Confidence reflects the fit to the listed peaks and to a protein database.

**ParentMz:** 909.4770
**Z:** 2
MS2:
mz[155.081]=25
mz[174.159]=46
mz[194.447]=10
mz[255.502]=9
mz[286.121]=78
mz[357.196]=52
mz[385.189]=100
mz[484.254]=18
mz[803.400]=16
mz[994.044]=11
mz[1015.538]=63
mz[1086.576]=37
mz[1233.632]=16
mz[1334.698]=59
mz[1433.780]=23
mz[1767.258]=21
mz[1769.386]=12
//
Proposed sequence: PGMVVTFAPQNVTTEVK
Probability correct: 90%
Chemical formula: C81H132N20O25S | Monoisotopic mass: 1816.9393 Da | Mass error: +0.1 ppm | Intensity explained: 82% | Protein match: Elongation factor 1-alpha (eef-1A.1, P53013) | Protein's organism: Caenorhabditis elegans | Residues the ladder does not order: P1-G2, P9-K17
Identified fragments:
155.08  b2
286.12  b3
357.20  a4
385.19  b4
484.25  b5
803.40  b8
1015.54  y9
1086.58  y10
1233.63  y11
1334.70  y12
1433.78  y13

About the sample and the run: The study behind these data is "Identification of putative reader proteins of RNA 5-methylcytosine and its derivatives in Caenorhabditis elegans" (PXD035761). Taxon: Caenorhabditis elegans. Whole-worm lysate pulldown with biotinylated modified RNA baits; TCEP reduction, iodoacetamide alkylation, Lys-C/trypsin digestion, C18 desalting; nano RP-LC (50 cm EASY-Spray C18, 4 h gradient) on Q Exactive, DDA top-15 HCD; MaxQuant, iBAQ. Experimental condition: material: whole worm lysate, RNA bait pulldown; time: gravid adult; medium: NGM plates with E. coli HB101. The digestion used trypsin. Spectra were acquired on Q Exactive. Where isotope peaks gave a fragment's charge, it was converted to its singly charged m/z.